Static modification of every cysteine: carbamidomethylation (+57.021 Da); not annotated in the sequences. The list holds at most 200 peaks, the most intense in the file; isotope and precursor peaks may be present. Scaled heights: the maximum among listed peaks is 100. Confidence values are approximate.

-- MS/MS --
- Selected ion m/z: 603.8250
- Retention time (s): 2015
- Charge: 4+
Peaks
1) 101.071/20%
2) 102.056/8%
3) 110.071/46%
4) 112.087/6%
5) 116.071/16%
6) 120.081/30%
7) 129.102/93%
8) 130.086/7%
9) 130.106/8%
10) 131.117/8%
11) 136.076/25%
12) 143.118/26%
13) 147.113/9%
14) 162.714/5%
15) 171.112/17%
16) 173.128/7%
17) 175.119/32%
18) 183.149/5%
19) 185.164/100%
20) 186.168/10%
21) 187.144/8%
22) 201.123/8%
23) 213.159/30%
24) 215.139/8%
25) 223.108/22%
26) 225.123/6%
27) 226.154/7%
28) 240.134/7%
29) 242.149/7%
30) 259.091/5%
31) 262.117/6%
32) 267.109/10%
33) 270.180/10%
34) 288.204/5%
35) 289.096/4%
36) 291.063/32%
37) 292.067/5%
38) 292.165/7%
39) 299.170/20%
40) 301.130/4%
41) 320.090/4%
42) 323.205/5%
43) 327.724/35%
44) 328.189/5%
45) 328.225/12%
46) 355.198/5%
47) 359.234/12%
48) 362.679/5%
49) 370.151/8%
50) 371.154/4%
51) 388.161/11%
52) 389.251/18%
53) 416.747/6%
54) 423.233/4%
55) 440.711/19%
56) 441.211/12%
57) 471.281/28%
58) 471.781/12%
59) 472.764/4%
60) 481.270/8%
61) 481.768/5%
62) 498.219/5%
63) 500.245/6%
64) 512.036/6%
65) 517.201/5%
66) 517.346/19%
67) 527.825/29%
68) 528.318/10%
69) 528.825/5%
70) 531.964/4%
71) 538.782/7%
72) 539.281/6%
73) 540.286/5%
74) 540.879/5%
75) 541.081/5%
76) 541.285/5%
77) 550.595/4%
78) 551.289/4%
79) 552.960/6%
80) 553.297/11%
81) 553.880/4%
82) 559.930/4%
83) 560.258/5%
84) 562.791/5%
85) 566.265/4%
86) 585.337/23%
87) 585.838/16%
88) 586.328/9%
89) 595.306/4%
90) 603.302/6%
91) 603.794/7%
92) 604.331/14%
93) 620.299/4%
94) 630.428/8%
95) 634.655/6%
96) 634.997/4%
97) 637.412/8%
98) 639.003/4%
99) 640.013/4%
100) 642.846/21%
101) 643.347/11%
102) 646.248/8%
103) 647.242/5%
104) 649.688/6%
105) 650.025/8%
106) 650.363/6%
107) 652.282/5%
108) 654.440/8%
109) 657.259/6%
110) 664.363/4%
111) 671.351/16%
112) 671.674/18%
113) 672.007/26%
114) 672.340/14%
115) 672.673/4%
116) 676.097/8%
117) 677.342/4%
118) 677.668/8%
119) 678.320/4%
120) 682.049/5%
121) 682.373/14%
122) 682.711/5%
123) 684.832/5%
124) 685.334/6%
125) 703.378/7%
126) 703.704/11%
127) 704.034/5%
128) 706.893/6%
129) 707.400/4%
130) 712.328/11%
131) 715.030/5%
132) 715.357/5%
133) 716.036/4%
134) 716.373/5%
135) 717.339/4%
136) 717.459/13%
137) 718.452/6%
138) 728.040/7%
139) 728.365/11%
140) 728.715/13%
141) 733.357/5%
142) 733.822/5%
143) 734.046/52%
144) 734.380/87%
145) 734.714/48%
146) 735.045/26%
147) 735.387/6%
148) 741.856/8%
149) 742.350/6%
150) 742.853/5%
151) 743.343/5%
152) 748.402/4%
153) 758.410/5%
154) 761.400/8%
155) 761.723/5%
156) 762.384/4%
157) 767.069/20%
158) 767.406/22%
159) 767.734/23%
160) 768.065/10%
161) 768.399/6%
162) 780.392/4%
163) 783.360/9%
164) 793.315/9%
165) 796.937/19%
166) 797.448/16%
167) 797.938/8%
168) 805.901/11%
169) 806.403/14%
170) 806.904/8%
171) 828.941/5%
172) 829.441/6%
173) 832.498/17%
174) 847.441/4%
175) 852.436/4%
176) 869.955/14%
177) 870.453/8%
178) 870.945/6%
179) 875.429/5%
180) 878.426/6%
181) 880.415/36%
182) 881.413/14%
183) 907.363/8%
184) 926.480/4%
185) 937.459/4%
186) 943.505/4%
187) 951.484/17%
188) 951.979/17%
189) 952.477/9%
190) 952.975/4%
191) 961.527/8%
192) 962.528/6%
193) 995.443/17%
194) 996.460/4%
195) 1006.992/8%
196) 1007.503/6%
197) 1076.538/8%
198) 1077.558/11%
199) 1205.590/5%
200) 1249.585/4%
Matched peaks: y1 +R 175.119 | y2 +L 288.204 | y3 +T 389.251 | y4 +K 517.346 | y5 +L 630.428 | y6 +S 717.459 | y6++ 359.234 | y7 +D 832.498 | y7++ 416.747 | y8 +E 961.527 | y8++ 481.270 | y9++ +D 538.782 | y10 +E 1205.590 | y11++ +Y 684.832 | y12++ +N 741.856 | y13++ +K 805.901 | y14++ +K 869.955 | y15++ +Y 951.484 | y15+++ 634.655 | y16+++ +Q 677.342 | y17+++ +L 715.030 | y18+++ +G 734.046 | y19+++ +V 767.069 | b2 +IV 213.159 | b3 +G 270.180 | y8-H2O 943.505 | y16-NH3++ 1006.992 | a2 185.164 | int. GLQ 299.170 | immonium Q 101.071 | immonium E 102.056 | immonium R-NH3 112.087 | immonium Y 136.076 | a2 13C 186.168 | y8++ 13C 481.768 | y9++ 13C 539.281 | y11++ 13C 685.334 | y17+++ 13C 715.357 | y18+++ 13C 734.380 | y18+++ 13C2 734.714 | y18+++ 13C3 735.045 | y19+++ 13C 767.406 | y19+++ 13C2 767.734 | y19+++ 13C3 768.065 | y13++ 13C 806.403 | y13++ 13C2 806.904 | y14++ 13C 870.453 | y15++ 13C 951.979 | y15++ 13C2 952.477 | y15++ 13C3 952.975 | y8 13C 962.528 | y16-NH3++ 13C 1007.503
Candidate sequences:
1) IVGLQYKKNYEDEDSLKTLR	0.99
Mods: none
Formula: C107H174N28O35
Calculated mass: 2411.2696 Da
Intensity explained: 37%
Backbone bonds with an ion: 19 of 19
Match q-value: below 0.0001
Source protein: DNA topoisomerase 2-alpha (TOP2A, P11388)
Residues: 513-532
Neutral mass: 2411.271 Da
Order not fixed by the main ion series: none

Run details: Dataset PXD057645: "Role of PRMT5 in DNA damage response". Sample origin: Homo sapiens. Experimental condition: treatment: untreated. The digest was prepared with trypsin. The measurements used Orbitrap Exploris 240 as the mass spectrometer and HCD for fragmentation.